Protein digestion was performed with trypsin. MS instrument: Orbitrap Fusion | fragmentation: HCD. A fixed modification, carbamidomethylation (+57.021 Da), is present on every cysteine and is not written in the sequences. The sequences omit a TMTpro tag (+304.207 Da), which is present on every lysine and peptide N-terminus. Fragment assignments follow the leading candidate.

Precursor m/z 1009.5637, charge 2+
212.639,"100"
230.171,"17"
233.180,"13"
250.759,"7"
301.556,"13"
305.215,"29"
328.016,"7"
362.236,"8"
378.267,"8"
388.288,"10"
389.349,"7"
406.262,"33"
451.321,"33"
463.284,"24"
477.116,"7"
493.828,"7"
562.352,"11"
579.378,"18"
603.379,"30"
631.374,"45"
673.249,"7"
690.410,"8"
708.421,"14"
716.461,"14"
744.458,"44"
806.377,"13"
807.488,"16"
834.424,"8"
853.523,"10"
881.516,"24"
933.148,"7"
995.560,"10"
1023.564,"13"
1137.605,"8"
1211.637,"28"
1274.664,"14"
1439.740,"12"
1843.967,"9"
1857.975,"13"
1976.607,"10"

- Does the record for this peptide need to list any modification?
  No modification to report.

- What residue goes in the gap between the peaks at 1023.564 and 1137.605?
  Gap: 114.041 | Match: asparagine (N) | Residue mass: 114.043

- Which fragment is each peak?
  - cleaved tag, 305.215
- a1, 378.267
- b1, 406.262
- y1, 451.321
- b2, 463.284
- y2-NH3, 562.352
- y2, 579.378
- a4, 603.379
- b4, 631.374
- y3-H2O, 690.410
- y3, 708.421
- a5, 716.461
- b5, 744.458
- y4, 807.488
- a6, 853.523
- b6, 881.516
- b7, 995.560
- y6, 1023.564
- y7, 1137.605
- b9, 1211.637
- y8, 1274.664
- b11, 1439.740

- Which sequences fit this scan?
  TGPALHNTDVEQK
Confidence: 0.99

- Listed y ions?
  y1, y2, y3, y4, y6, y7 and y8.